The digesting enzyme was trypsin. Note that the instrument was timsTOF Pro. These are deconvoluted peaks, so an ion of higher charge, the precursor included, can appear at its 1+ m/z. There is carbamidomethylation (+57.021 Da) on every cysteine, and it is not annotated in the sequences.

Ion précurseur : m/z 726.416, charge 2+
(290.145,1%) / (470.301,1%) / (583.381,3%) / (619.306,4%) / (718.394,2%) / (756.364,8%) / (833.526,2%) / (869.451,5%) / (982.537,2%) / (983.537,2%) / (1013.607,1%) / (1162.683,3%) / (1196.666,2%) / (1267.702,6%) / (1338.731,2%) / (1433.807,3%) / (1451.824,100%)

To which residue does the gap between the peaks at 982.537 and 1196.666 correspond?
The observed gap, 214.129, agrees with the residue mass of lysine (K) with hydroxyisobutyrylation, 214.132.

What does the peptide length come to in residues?
The peptide has 12 residues.

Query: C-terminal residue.
R, arginine.

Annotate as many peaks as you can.
290.15,y2
619.31,y5
756.36,y6
869.45,y7
982.54,y8
1196.67,y9
1267.70,y10
1338.73,y11
470.30,b4
583.38,b5
833.53,b7
1162.68,b10
1451.82,precursor
983.54,y8 iso1

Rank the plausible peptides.
LAAK[+86.0368]LIHTLDDR, 90%